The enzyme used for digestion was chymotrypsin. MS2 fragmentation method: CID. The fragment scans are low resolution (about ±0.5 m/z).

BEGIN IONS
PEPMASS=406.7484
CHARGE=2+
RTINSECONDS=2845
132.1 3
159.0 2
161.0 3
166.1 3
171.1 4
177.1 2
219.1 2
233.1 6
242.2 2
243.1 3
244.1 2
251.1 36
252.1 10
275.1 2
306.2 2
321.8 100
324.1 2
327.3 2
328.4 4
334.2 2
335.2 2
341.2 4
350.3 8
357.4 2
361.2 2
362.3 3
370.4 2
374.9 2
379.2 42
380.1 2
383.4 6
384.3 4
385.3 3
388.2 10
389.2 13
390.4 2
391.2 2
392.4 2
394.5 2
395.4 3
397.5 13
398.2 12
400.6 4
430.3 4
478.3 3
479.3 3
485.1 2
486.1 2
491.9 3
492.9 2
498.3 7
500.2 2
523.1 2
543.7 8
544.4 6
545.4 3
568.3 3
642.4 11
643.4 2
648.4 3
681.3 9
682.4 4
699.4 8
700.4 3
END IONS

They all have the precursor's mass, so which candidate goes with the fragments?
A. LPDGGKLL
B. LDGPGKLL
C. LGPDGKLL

LGPDGKLL, listed as C.

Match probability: 98%
What each peak is: 132.1 y1 | 430.3 y4 | 642.4 y6 | 321.8 y6++ | 699.4 y7 | 171.1 b2 | 568.3 b6 | 681.3 b7 | 397.5 precursor-H2O++ | 643.4 y6 13C | 700.4 y7 13C